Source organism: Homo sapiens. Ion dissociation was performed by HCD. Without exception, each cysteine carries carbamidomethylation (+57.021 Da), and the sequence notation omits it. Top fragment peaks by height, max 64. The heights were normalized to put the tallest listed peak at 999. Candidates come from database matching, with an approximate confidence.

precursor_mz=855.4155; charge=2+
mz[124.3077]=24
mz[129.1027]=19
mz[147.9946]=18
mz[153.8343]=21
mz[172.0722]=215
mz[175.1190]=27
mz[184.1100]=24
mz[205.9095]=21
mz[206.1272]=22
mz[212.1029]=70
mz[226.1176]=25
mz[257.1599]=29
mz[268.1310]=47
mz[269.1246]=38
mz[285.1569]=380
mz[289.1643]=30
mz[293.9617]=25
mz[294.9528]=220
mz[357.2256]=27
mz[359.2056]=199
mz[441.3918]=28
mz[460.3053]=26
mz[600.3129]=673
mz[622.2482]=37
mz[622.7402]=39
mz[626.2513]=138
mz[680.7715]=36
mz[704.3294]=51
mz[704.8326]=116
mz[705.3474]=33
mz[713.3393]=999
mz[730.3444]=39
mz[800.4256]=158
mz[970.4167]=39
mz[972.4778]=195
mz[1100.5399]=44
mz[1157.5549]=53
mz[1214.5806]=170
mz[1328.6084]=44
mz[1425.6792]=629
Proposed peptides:
1. NGLPNGGGAGDSLPGSPSR 99%
PTMs: none | Monoisotopic mass: 1708.8129 Da | Precursor error: +2.1 ppm | Share of listed intensity explained: 83% | Bond coverage: 11 of 18 | Species: Homo sapiens | Precursor neutral mass: 1708.816 Da | Residues whose order the peaks leave open: N1-G2, G8-A9, G10-D11, S12-L13, P14-S16, P17-S18
Matched peaks:
mz[124.3077]=24 (unknown)
mz[129.1027]=19 (unknown)
mz[147.9946]=18 (unknown)
mz[153.8343]=21 (unknown)
mz[172.0722]=215 (b2)
mz[175.1190]=27 (y1)
mz[184.1100]=24 (int PN-CO)
mz[205.9095]=21 (unknown)
mz[206.1272]=22 (unknown)
mz[212.1029]=70 (int PN)
mz[226.1176]=25 (unknown)
mz[257.1599]=29 (a3)
mz[268.1310]=47 (b3-NH3)
mz[269.1246]=38 (int PNG)
mz[285.1569]=380 (b3)
mz[289.1643]=30 (unknown)
mz[293.9617]=25 (unknown)
mz[294.9528]=220 (unknown)
mz[357.2256]=27 (unknown)
mz[359.2056]=199 (y3)
mz[441.3918]=28 (unknown)
mz[460.3053]=26 (unknown)
mz[600.3129]=673 (y6)
mz[622.2482]=37 (unknown)
mz[622.7402]=39 (unknown)
mz[626.2513]=138 (unknown)
mz[680.7715]=36 (unknown)
mz[704.3294]=51 (y16-H2O(2+))
mz[704.8326]=116 (y16-NH3(2+))
mz[705.3474]=33 (unknown)
mz[713.3393]=999 (y16(2+))
mz[730.3444]=39 (unknown)
mz[800.4256]=158 (y8)
mz[970.4167]=39 (unknown)
mz[972.4778]=195 (y10)
mz[1100.5399]=44 (y12)
mz[1157.5549]=53 (y13)
mz[1214.5806]=170 (y14)
mz[1328.6084]=44 (y15)
mz[1425.6792]=629 (y16)